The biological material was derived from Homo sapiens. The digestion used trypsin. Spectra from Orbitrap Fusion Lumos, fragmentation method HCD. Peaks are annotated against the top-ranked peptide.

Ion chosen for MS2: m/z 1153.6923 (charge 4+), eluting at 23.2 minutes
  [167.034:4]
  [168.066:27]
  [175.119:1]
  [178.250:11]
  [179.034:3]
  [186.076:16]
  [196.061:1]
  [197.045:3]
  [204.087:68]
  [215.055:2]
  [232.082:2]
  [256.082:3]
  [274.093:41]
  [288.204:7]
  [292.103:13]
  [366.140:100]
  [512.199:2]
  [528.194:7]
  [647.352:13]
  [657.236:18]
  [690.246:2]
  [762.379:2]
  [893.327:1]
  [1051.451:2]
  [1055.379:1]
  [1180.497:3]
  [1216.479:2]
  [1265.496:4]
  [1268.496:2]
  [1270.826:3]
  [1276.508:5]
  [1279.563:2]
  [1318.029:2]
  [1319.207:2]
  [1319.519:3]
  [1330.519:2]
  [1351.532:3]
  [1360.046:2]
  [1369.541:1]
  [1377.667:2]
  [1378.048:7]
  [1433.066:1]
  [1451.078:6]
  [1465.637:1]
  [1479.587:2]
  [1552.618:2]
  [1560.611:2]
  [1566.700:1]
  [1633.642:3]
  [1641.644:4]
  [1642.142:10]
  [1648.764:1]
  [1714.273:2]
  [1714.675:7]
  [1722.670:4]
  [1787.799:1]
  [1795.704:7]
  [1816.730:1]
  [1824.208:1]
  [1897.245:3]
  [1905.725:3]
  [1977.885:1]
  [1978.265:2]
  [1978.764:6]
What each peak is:
175.119 → y1 +R
288.204 → y2 +L
647.352 → y5 +PFD
762.379 → y6 +D
1051.451 → y8 +C[Carbamidomethyl]E
1180.497 → y9 +E
1279.563 → y10 +V
1465.637 → y11 +W
1566.700 → y12 +T
168.066 → HexNAc-2H2O
186.076 → HexNAc-H2O
204.087 → HexNAc
274.093 → NeuAc-H2O
292.103 → NeuAc
366.140 → HexHexNAc
512.199 → HexHexNAcFuc
528.194 → Hex2HexNAc
657.236 → HexHexNAcNeuAc
1276.508 → Y0(2+)
1378.048 → Y1(2+)
1451.078 → Y1+Fuc(2+)
1479.587 → Y2(2+)
1552.618 → Y2+Fuc(2+)
1560.611 → Y3(2+)
1641.644 → Y4(2+)
1722.670 → Y5(2+)
1642.142 → Y4(2+)+i
Proposed peptide: N[Glycan:HexNAc4Hex5Fuc1NeuAc1]TC[Carbamidomethyl]NHDEDTWVEC[Carbamidomethyl]EDPFDLR (fairly high, 90%)
Modified residues: an N-glycan of composition HexNAc4Hex5Fuc1NeuAc1 on N1, carbamidomethylation on C3 and carbamidomethylation on C13
Theoretical neutral mass: 4610.7366 Da
Intensity explained: 78%
Bonds covered: 9 of 19
Protein match: CD5 antigen-like (CD5L, O43866)
Observed mass: 4610.740 Da
Stretches of unproven order: N1-D8, C13-E14, P16-D18